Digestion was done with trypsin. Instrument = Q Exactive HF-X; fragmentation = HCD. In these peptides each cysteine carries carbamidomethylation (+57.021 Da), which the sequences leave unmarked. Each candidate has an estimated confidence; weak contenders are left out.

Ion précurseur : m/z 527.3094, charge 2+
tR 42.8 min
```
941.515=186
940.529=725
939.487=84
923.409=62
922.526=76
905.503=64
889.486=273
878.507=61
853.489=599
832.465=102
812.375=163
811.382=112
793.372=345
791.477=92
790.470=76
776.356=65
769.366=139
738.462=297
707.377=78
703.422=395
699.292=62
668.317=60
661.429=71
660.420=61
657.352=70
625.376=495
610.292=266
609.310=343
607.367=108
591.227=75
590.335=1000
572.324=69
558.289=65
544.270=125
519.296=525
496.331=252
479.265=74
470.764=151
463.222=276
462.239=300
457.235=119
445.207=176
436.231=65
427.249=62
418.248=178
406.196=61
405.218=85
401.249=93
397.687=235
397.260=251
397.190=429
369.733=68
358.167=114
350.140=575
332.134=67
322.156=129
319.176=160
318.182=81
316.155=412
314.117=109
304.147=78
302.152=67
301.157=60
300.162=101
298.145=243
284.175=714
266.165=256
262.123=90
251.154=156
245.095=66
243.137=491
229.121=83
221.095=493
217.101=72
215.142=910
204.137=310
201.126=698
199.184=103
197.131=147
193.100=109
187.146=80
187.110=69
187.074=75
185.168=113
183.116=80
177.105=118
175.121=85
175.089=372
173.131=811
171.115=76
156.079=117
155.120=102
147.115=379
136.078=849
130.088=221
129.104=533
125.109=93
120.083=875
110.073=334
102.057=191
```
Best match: LSDIEVIHK
Confidence: 99%
Close rivals: none
PTMs: none | Elemental formula: C47H80N12O15 | Monoisotopic mass: 1052.5866 Da | Cleavage: one end was not made by the enzyme | Order taken from the database: none
Peaks accounted for: [(102.057, "imm. E"), (110.073, "imm. H"), (129.104, "y1-18"), (130.088, "y1-17"), (147.115, "y1"), (173.131, "a2"), (183.116, "b2-18"), (201.126, "b2"), (266.165, "y2-18"), (284.175, "y2"), (298.145, "b3-18"), (316.155, "b3"), (358.167, "internal DIE"), (369.733, "y6^2+"), (397.260, "y3"), (427.249, "y7^2+"), (457.235, "internal DIEV"), (470.764, "y8^2+"), (479.265, "internal EVIH"), (496.331, "y4"), (558.289, "b5"), (607.367, "y5-18"), (625.376, "y5"), (657.352, "b6"), (738.462, "y6"), (853.489, "y7"), (889.486, "b8-18"), (940.529, "y8")]